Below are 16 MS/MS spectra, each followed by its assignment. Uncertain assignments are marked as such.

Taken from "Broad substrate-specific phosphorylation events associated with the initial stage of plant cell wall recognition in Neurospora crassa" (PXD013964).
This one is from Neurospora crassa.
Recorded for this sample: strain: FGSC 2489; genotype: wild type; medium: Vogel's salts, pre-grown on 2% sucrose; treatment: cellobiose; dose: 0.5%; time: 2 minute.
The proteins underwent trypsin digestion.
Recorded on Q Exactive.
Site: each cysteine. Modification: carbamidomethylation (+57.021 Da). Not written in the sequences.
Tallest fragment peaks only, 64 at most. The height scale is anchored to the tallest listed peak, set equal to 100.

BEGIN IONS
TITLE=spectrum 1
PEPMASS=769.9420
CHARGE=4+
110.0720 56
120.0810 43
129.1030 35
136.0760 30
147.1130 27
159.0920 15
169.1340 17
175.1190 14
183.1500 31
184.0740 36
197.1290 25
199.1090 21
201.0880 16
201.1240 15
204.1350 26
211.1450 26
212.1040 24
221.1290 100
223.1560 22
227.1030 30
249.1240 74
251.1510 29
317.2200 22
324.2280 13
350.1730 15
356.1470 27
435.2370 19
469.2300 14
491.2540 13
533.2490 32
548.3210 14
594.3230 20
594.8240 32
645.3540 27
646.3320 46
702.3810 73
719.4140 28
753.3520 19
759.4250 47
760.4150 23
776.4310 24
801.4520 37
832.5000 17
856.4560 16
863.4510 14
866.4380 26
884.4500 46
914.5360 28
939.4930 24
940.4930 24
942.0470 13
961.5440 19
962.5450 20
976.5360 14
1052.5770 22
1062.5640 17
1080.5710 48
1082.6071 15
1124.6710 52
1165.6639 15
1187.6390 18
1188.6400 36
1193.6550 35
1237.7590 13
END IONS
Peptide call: EALADRDIPVIPNPSHIIPILVGNAELAK with an M+1 precursor, 90%
Matched peaks:
y1 +K 147.1130
y6 645.3540
y7 +G 702.3810
y8 +V 801.4520
y9 +L 914.5360
y11 +PI 1124.6710
y12 +I 1237.7590
y18++ 942.0470
b2 +EA 201.0880
b8 884.4500
b9++ +P 491.2540
b10 +V 1080.5710
b11 +I 1193.6550
b16++ 863.4510
b18++ +II 976.5360
y1-H2O 129.1030
y2-NH3 201.1240
b7-H2O 753.3520
b8-H2O 866.4380
b10-H2O 1062.5640
a8 856.4560
a10 1052.5770
a11 1165.6639
internal-IIP 324.2280
internal-PSHI 435.2370
internal-PNPSH 533.2490
internal-PSHII 548.3210
internal-PNPSHI 646.3320
immonium H 110.0720

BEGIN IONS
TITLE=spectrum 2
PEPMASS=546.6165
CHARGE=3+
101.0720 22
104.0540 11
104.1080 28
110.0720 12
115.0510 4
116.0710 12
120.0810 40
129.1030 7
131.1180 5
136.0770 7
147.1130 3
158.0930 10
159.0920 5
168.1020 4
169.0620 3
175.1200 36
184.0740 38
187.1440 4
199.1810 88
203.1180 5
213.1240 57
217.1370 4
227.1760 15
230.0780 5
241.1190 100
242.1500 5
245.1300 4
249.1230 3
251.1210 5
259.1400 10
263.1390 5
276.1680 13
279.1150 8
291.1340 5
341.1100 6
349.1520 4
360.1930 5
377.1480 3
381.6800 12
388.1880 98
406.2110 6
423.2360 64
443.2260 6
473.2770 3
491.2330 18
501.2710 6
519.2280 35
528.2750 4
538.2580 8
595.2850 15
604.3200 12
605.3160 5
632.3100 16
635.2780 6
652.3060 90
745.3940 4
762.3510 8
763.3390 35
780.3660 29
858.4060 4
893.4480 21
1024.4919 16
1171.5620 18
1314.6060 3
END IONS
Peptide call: IIPE[Methyl]FMLQGGDFTR, 90%
Matched peaks:
y1 +R 175.1200
y2 +T 276.1680
y3 +F 423.2360
y4 +D 538.2580
y5 +G 595.2850
y6 +G 652.3060
y7 +Q 780.3660
y8 +L 893.4480
y9 +M 1024.4919
y10 +F 1171.5620
y11 +E[Methyl] 1314.6060
b2 +II 227.1760
b6 745.3940
y1-NH3 158.0930
y2-NH3 259.1400
y3-NH3 406.2110
y3-H2O++ 203.1180
y6-NH3 635.2780
y7-H2O 762.3510
y7-NH3 763.3390
y7-H2O++ 381.6800
a2 199.1810
internal-GG 115.0510
internal-PE[Methyl]-CO 213.1240
internal-ML-CO 217.1370
internal-GGD 230.0780
internal-PE[Methyl] 241.1190
internal-LQ 242.1500
internal-ML 245.1300
internal-FT 249.1230
internal-FM-CO 251.1210
internal-E[Methyl]F-CO 263.1390
internal-FM 279.1150
internal-E[Methyl]F 291.1340
internal-GGDF 377.1480
internal-PE[Methyl]F 388.1880
internal-IPE[Methyl]F 501.2710
internal-PE[Methyl]FM 519.2280
internal-PE[Methyl]FML 632.3100
immonium Q 101.0720
immonium M 104.0540
immonium F 120.0810

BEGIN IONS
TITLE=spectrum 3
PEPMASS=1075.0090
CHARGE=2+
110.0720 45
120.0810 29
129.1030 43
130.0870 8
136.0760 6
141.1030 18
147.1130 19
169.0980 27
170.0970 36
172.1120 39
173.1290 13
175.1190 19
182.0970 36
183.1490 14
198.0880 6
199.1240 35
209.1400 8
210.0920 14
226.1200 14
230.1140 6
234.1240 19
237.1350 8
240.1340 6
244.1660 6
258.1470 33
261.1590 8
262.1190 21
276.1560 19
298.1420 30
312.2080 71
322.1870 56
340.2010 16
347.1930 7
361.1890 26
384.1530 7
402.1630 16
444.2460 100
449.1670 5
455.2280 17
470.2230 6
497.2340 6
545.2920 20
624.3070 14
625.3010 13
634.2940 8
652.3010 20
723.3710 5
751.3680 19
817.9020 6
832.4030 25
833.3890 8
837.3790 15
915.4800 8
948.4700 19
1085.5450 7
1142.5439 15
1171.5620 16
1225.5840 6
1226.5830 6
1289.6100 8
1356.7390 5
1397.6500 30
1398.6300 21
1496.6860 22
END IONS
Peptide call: GENTLHVGDQFLSAGANDFR with an M+1 precursor, 90%
Matched peaks:
y1 +R 175.1190
y2 +F 322.1870
y8 837.3790
y11 +QFL 1225.5840
y13 +GD 1397.6500
y14 +V 1496.6860
b4 402.1630
b6 +LH 652.3010
b7 +V 751.3680
b13 1398.6300
b4-H2O 384.1530
b5-H2O 497.2340
b6-H2O 634.2940
a6 624.3070
a7 723.3710
immonium H 110.0720
immonium F 120.0810
y11 M+1 1226.5830

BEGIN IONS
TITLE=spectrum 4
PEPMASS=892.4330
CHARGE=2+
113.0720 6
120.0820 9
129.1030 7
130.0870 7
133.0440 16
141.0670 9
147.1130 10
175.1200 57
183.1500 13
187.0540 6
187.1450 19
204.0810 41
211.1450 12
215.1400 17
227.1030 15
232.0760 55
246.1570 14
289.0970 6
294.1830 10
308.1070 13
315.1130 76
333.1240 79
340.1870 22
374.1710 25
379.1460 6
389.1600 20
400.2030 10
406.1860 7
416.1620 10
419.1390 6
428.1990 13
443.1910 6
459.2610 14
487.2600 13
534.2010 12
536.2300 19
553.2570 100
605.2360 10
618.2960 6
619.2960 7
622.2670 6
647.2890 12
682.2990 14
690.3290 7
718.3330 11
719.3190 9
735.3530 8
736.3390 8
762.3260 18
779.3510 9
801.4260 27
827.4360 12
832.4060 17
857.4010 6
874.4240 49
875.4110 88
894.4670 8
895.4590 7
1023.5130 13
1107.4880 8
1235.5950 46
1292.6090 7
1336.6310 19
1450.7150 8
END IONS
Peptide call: CATITPDESRVEEFK with an M+2 precursor, 99%
Matched peaks:
y1 +K 147.1130
y2 +F 294.1830
y7 894.4670
y8 +E 1023.5130
y10 +PD 1235.5950
y10++ 618.2960
y11 +T 1336.6310
b2 +CA 232.0760
b3 +T 333.1240
y1-H2O 129.1030
y1-NH3 130.0870
b3-H2O 315.1130
b4-H2O 428.1990
a1 133.0440
a2 204.0810
immonium F 120.0820

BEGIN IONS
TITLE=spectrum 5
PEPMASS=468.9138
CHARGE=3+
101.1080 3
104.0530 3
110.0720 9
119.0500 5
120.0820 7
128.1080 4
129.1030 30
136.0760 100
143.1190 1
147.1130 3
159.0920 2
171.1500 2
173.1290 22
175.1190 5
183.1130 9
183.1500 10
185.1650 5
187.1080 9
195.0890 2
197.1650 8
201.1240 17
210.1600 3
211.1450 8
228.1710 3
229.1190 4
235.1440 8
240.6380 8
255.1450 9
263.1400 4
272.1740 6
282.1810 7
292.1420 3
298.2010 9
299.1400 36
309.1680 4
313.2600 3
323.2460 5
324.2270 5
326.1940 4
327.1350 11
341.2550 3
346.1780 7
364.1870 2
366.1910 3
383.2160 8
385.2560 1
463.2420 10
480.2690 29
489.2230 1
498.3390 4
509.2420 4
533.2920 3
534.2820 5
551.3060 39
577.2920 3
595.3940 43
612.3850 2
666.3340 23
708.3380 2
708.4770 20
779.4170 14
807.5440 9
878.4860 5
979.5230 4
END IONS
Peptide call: YYVTVIDAPGHR[Methyl], 55%
Matched peaks:
y2 +HR[Methyl] 326.1940
y3 +G 383.2160
y4 +P 480.2690
y4++ 240.6380
y5 +A 551.3060
y6 +D 666.3340
y7 +I 779.4170
y8 +V 878.4860
b2 +YY 327.1350
y2-NH3 309.1680
y3-NH3 366.1910
y5-NH3 534.2820
b4-H2O 509.2420
a2 299.1400
parent-NH3+++ 463.2420
internal-VT-CO 173.1290
internal-VT-H2O 183.1130
internal-GH 195.0890
internal-VT 201.1240
internal-ID 229.1190
internal-YV-CO 235.1440
internal-YV 263.1400
internal-PGH 292.1420
internal-YVT-H2O 346.1780
internal-YVT 364.1870
immonium H 110.0720
immonium Y 136.0760

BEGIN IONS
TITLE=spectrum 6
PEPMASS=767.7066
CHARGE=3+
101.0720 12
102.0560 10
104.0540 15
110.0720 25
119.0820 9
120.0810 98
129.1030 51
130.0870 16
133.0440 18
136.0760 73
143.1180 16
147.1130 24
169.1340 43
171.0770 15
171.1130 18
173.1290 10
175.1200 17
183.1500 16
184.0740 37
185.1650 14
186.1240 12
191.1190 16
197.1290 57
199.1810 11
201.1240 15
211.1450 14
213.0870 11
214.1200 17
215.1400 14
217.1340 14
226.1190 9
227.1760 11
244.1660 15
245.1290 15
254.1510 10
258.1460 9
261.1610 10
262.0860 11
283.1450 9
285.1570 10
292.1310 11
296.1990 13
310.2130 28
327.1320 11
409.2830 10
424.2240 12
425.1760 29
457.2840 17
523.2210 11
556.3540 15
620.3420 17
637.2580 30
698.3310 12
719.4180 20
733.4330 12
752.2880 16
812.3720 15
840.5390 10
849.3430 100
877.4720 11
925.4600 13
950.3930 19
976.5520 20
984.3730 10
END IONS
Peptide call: VPVLFYLSGLTCTPDNCSEK with an M+1 precursor, 99%
Matched peaks:
y1 +K 147.1130
y4 +CSE 523.2210
y5 +N 637.2580
y6 +D 752.2880
y7 +P 849.3430
y7++ 425.1760
y8 +T 950.3930
b2 +VP 197.1290
b3 +V 296.1990
b4 +L 409.2830
b5 +F 556.3540
b6 +Y 719.4180
b9 +LSG 976.5520
y1-H2O 129.1030
y1-NH3 130.0870
y2-H2O 258.1460
a2 169.1340
internal-GL-CO 143.1180
internal-GL 171.1130
internal-LS-CO 173.1290
internal-LS 201.1240
internal-PD 213.0870
internal-LT 215.1400
internal-LF 261.1610
internal-TC 262.0860
internal-PVL 310.2130
internal-PDN 327.1320
internal-LFY 424.2240
internal-PVLF 457.2840
internal-PVLFYL 733.4330
immonium E 102.0560
immonium F 120.0810
immonium C(cam) 133.0440
immonium Y 136.0760

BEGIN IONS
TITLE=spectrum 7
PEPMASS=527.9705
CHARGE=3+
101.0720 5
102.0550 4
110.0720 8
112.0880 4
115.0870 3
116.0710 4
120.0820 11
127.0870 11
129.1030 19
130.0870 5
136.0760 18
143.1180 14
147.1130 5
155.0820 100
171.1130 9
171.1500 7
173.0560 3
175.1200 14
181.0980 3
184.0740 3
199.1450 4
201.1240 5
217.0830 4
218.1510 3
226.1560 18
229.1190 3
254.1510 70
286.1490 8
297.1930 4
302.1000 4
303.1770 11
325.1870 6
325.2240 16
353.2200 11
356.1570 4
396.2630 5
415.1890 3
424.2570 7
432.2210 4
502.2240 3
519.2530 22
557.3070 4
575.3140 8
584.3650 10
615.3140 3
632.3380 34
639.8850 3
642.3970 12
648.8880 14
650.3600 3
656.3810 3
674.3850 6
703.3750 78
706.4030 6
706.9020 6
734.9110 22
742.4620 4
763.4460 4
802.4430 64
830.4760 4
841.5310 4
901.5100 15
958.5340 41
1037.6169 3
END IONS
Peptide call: LGDEIE[Methyl]IRPGIVTR, 20%; alternatively LGDEIEIR[Methyl]PGIVTR, 15%
Matched peaks (top candidate):
y1 +R 175.1200
y6 642.3970
y10++ 584.3650
y11++ +E 648.8880
y12++ +D 706.4030
y13++ +G 734.9110
b2 +LG 171.1130
b4 +DE 415.1890
y9-NH3 1037.6169
y11-H2O++ 639.8850
a2 143.1180
immonium E 102.0550
immonium R-NH3 112.0880
y12++ M+1 706.9020

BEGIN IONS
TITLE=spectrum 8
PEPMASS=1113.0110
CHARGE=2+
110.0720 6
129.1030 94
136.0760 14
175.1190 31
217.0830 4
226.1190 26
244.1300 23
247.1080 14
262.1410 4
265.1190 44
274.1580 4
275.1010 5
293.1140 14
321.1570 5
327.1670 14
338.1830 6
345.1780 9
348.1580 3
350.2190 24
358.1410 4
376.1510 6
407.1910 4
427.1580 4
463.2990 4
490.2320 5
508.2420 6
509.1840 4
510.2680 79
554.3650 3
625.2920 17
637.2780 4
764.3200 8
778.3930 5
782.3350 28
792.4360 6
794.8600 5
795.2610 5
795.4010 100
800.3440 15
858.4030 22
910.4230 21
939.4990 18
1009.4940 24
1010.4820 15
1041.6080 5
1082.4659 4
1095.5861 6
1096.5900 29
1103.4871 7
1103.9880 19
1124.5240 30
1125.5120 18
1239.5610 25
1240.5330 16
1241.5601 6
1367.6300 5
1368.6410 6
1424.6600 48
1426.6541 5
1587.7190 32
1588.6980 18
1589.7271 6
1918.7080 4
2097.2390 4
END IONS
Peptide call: EYTDKYGKDDVDGIDTAYR with an M+1 precursor, 99%
Matched peaks:
y1 +R 175.1190
y2 +Y 338.1830
y4 +TA 510.2680
y5 +D 625.2920
y7 +GI 795.4010
y8 +D 910.4230
y9 +V 1009.4940
y10 +D 1124.5240
y11 +D 1239.5610
y12 +K 1367.6300
y13 +G 1424.6600
y14 +Y 1587.7190
y15++ +K 858.4030
b2 +EY 293.1140
b4 +TD 509.1840
b5 +K 637.2780
b6 +Y 800.3440
y2-NH3 321.1570
b2-H2O 275.1010
b3-H2O 376.1510
b6-H2O 782.3350
b9-H2O 1082.4659
a2 265.1190
parent-H2O++ 1103.4871
parent-NH3++ 1103.9880
internal-TD 217.0830
internal-DK 244.1300
internal-TDK-H2O 327.1670
internal-TDK 345.1780
internal-DKY 407.1910
internal-YTDK 508.2420
immonium Y 136.0760
y12 M+1 1368.6410

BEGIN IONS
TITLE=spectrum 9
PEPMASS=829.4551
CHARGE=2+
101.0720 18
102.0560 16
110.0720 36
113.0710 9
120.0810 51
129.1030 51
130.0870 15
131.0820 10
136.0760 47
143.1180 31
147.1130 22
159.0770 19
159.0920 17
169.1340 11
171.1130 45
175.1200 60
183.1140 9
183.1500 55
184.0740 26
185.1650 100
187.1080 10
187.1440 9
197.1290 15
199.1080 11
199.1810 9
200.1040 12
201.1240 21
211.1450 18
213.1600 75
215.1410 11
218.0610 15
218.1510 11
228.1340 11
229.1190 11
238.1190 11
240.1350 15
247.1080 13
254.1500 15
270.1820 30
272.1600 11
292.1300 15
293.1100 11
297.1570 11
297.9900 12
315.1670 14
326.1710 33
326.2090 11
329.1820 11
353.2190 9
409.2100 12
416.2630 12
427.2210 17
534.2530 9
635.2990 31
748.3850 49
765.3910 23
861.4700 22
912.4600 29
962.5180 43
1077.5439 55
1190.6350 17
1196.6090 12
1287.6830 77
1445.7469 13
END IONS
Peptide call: VLGTPIDTIITTE[Methyl]DR, 60%; alternatively VLGTPIDTIITTED[Methyl]R, 25%
Matched peaks (top candidate):
y1 +R 175.1200
y4 +TE[Methyl]D 534.2530
y5 +T 635.2990
y6 +I 748.3850
y7 +I 861.4700
y8 +T 962.5180
y9 +D 1077.5439
y10 +I 1190.6350
y11 +P 1287.6830
y13 +GT 1445.7469
b2 +VL 213.1600
b3 +G 270.1820
b4-H2O 353.2190
a2 185.1650
internal-LGT-H2O 254.1500
internal-LGT 272.1600
internal-PID 326.1710
internal-TPID 427.2210

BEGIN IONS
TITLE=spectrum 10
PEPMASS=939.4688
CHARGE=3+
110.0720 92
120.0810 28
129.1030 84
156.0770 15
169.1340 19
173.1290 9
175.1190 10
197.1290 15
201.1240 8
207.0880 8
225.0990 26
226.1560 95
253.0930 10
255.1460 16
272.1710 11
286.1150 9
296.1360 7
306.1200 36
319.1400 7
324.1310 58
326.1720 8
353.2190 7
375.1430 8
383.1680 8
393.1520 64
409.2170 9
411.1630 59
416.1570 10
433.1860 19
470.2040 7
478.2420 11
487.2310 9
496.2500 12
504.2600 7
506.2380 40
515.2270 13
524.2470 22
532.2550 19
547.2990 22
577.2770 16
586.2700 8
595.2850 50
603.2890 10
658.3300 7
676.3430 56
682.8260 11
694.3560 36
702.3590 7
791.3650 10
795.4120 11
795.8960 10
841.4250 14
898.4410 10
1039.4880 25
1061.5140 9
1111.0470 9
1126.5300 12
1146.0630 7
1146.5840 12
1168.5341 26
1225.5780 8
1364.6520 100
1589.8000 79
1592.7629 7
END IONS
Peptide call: ADHSIAVFGNNVPKPVETFDEAGFPR with an M+2 precursor, 90%
Matched peaks:
y1 +R 175.1190
y2 +P 272.1710
y5 +AGF 547.2990
y6 +E 676.3430
y7 +D 791.3650
y9 +TF 1039.4880
y10 +E 1168.5341
y12 +PV 1364.6520
y12++ 682.8260
y14 +PK 1589.8000
y14++ 795.4120
b3 +ADH 324.1310
b4 +S 411.1630
b5 +I 524.2470
b6 +A 595.2850
b7 +V 694.3560
b8 +F 841.4250
b9 +G 898.4410
b11 +NN 1126.5300
y2-NH3 255.1460
y6-H2O 658.3300
b3-H2O 306.1200
b4-H2O 393.1520
b5-H2O 506.2380
b6-H2O 577.2770
b20-NH3++ 1061.5140
a3 296.1360
a4 383.1680
a5 496.2500
internal-VP-CO 169.1340
internal-SI-CO 173.1290
internal-VP 197.1290
internal-SI 201.1240
internal-HS-H2O 207.0880
internal-HS 225.0990
internal-PK 226.1560
internal-DH 253.0930
internal-GNN 286.1150
internal-FGN 319.1400
internal-PVE 326.1720
internal-HSIA 409.2170
internal-FGNN 433.1860
immonium H 110.0720
immonium F 120.0810

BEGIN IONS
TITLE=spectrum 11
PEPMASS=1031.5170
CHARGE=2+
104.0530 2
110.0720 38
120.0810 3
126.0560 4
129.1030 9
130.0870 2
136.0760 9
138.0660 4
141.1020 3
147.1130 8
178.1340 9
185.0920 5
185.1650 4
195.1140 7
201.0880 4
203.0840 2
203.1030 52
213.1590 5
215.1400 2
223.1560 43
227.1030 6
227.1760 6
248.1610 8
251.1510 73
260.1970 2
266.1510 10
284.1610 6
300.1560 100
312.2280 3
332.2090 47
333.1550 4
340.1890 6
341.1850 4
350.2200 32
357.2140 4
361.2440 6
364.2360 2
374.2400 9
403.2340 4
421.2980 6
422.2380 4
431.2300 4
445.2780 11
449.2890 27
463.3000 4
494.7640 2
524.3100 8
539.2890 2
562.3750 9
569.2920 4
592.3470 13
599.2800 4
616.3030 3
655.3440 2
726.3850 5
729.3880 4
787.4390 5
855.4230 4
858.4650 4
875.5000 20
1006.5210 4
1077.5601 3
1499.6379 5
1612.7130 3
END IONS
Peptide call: HLVVIGGGDSAAEEAMYLTK with an M+1 precursor, 99%
Matched peaks:
y1 +K 147.1130
y2 +T 248.1610
y3 +L 361.2440
y4 +Y 524.3100
y5 +M 655.3440
y6 +A 726.3850
y7 +E 855.4230
b2 +HL 251.1510
b3 +V 350.2200
b4 +V 449.2890
b5 +I 562.3750
b11 1006.5210
b12 +A 1077.5601
b12++ 539.2890
y1-H2O 129.1030
y1-NH3 130.0870
b3-H2O 332.2090
b11-H2O++ 494.7640
a2 223.1560
internal-LV-CO 185.1650
internal-AE 201.0880
internal-AM 203.0840
internal-LV 213.1590
internal-LT 215.1400
internal-LVV 312.2280
immonium M 104.0530
immonium H 110.0720
immonium Y 136.0760

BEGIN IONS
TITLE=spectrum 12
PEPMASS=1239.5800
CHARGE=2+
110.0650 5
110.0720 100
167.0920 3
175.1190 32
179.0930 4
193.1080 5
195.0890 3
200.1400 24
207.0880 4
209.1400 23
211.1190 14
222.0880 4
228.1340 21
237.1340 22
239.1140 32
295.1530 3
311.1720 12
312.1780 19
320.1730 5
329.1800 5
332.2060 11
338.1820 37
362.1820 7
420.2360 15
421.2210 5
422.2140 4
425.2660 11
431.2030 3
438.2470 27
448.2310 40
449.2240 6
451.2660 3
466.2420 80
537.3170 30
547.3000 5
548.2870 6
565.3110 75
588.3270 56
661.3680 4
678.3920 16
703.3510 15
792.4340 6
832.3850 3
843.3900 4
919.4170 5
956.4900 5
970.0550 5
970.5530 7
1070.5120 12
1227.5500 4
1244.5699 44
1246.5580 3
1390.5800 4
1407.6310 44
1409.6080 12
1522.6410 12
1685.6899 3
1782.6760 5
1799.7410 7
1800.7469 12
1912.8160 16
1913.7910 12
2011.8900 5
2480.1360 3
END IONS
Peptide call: NITHVLNYDYPNNSEDYIHR with an M+1 precursor, 99%
Matched peaks:
y1 +R 175.1190
y2 +H 312.1780
y3 +I 425.2660
y4 +Y 588.3270
y5 +D 703.3510
y6 +E 832.3850
y7 +S 919.4170
y10 +PNN 1244.5699
y11 +Y 1407.6310
y12 +D 1522.6410
y13 +Y 1685.6899
y14 +N 1799.7410
y15 +L 1912.8160
y16 +V 2011.8900
b2 +NI 228.1340
b3 +T 329.1800
b4 +H 466.2420
b5 +V 565.3110
b6 +L 678.3920
b7 +N 792.4340
b9 +YD 1070.5120
y2-NH3 295.1530
y10-NH3 1227.5500
y11-NH3 1390.5800
b3-H2O 311.1720
b4-H2O 448.2310
b5-H2O 547.3000
b5-NH3 548.2870
b6-NH3 661.3680
a2 200.1400
a4 438.2470
a5 537.3170
internal-HV-CO 209.1400
internal-TH-CO 211.1190
internal-HV 237.1340
internal-TH 239.1140
internal-THV-H2O 320.1730
internal-THV 338.1820
internal-ITHV 451.2660
immonium H 110.0720
y14 M+1 1800.7469

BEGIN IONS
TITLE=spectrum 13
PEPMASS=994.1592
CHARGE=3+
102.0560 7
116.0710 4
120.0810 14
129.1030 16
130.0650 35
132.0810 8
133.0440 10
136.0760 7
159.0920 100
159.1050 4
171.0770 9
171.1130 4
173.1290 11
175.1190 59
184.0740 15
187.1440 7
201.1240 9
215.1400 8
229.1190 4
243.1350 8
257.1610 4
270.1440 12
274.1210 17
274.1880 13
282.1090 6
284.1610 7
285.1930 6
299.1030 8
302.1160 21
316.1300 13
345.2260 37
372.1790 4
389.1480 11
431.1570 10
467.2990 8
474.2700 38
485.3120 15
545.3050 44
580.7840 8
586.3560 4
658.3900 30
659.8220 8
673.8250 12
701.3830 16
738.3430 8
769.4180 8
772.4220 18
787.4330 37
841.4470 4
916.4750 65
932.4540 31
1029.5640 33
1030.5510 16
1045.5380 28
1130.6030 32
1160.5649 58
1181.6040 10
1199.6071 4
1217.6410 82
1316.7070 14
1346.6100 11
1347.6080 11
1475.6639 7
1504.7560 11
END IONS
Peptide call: KGVSITDACIDWESTVSTLEELAEAVR with an M+1 precursor, 99%
Matched peaks:
y1 +R 175.1190
y2 +V 274.1880
y3 +A 345.2260
y4 +E 474.2700
y5 +A 545.3050
y6 +L 658.3900
y7 +E 787.4330
y8 +E 916.4750
y9 +L 1029.5640
y10 +T 1130.6030
y11 +S 1217.6410
y12 +V 1316.7070
b3 +KGV 285.1930
b5 +SI 485.3120
b6 +T 586.3560
b7 +D 701.3830
b8 +A 772.4220
b9 +C 932.4540
b10 +I 1045.5380
b11 +D 1160.5649
b11++ 580.7840
b12++ +W 673.8250
b13++ +E 738.3430
y2-NH3 257.1610
y7-H2O 769.4180
b5-H2O 467.2990
internal-AV 171.1130
internal-SI-CO 173.1290
internal-IT-CO 187.1440
internal-SI 201.1240
internal-IT 215.1400
internal-ID 229.1190
internal-LE 243.1350
internal-CI 274.1210
internal-DW 302.1160
internal-WE 316.1300
internal-LEE 372.1790
internal-CID 389.1480
internal-DWE 431.1570
immonium E 102.0560
immonium C(cam) 133.0440
immonium W 159.0920

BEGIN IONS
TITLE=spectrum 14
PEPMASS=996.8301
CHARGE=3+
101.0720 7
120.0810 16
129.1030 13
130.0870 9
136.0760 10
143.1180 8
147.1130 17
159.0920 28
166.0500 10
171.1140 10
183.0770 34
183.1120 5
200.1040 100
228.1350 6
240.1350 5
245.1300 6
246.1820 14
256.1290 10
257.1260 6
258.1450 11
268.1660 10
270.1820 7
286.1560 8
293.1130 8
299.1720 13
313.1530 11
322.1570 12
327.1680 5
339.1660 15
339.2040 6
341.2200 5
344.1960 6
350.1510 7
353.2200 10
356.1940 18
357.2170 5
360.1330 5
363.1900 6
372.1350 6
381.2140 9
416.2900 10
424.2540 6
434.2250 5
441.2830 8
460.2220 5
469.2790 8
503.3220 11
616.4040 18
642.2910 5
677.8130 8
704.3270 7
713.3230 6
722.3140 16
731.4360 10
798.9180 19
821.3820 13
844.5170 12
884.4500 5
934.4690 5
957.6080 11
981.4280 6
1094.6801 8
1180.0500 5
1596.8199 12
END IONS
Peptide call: AQVGISSVWYEGNPCNMHLLDLSGLVK with an M+1 precursor, 98%
Matched peaks:
y1 +K 147.1130
y2 +V 246.1820
y4 +GL 416.2900
y5 +S 503.3220
y6 +L 616.4040
y7 +D 731.4360
y8 +L 844.5170
y9 +L 957.6080
y14 1596.8199
y14++ 798.9180
y16++ +GN 884.4500
b2 +AQ 200.1040
b3 +V 299.1720
b4 +G 356.1940
b5 +I 469.2790
y1-H2O 129.1030
y1-NH3 130.0870
y7-H2O++ 357.2170
b2-NH3 183.0770
b4-NH3 339.1660
a5 441.2830
internal-GI-CO 143.1180
internal-GI 171.1140
internal-QV 228.1350
internal-GIS-H2O 240.1350
internal-GIS 258.1450
internal-VGI 270.1820
internal-VW 286.1560
internal-YE 293.1130
internal-WY-CO 322.1570
internal-WY 350.1510
internal-NPC 372.1350
internal-SSVW 460.2220
immonium Q 101.0720
immonium Y 136.0760
immonium W 159.0920

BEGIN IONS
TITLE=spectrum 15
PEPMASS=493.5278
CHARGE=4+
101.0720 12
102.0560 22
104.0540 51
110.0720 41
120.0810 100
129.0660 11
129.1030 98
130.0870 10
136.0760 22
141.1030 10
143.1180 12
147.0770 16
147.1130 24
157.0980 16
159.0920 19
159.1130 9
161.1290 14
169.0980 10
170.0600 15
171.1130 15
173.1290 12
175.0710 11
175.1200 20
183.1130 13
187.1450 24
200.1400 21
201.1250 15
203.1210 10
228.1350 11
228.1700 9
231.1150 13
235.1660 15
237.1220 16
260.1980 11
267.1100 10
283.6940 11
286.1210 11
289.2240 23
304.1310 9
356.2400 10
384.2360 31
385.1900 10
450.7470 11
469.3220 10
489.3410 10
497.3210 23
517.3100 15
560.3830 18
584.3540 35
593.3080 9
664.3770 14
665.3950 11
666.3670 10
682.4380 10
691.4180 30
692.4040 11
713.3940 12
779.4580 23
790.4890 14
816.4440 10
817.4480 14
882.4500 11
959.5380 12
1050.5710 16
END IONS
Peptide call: LNRLPAGGVGDMVMATVK[Methyl]K, 90%
Matched peaks:
y1 +K 147.1130
y2 +K[Methyl] 289.2240
y4 +TV 489.3410
y5 +A 560.3830
y6 +M 691.4180
y7 +V 790.4890
b2 +LN 228.1350
b3 +R 384.2360
b4 +L 497.3210
b8 779.4580
b11 +VGD 1050.5710
y1-H2O 129.1030
y1-NH3 130.0870
a2 200.1400
a3 356.2400
internal-MAT-H2O 286.1210
internal-MAT 304.1310
immonium M 104.0540

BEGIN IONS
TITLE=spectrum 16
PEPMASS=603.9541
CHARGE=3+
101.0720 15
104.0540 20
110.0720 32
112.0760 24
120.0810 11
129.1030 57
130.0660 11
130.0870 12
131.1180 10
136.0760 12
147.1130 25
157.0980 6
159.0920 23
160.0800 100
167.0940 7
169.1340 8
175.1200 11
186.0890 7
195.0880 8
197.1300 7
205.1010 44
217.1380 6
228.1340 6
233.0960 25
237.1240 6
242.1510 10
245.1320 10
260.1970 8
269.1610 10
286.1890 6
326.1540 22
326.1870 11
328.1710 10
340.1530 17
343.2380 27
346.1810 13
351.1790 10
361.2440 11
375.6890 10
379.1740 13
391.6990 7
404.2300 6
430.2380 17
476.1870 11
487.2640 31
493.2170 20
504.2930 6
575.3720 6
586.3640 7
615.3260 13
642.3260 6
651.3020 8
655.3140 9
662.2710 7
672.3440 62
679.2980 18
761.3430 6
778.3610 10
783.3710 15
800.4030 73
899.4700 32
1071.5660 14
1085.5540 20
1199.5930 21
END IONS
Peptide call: MTPSGHNWVQGQGSGPR[Methyl], 75%
Matched peaks:
y2 +PR[Methyl] 286.1890
y4 +SG 430.2380
y5 +G 487.2640
y6 +Q 615.3260
y7 +G 672.3440
y8 +Q 800.4030
y9 +V 899.4700
y10 +W 1085.5540
y11 +N 1199.5930
b2 +MT 233.0960
y2-NH3 269.1610
y3-NH3 326.1870
y7-NH3 655.3140
y8-NH3 783.3710
y8-H2O++ 391.6990
a2 205.1010
internal-GH-CO 167.0940
internal-QG 186.0890
internal-GH 195.0880
internal-VQ 228.1340
internal-PSGH 379.1740
internal-PSGHN 493.2170
internal-PSGHNW 679.2980
immonium Q 101.0720
immonium M 104.0540
immonium H 110.0720
immonium W 159.0920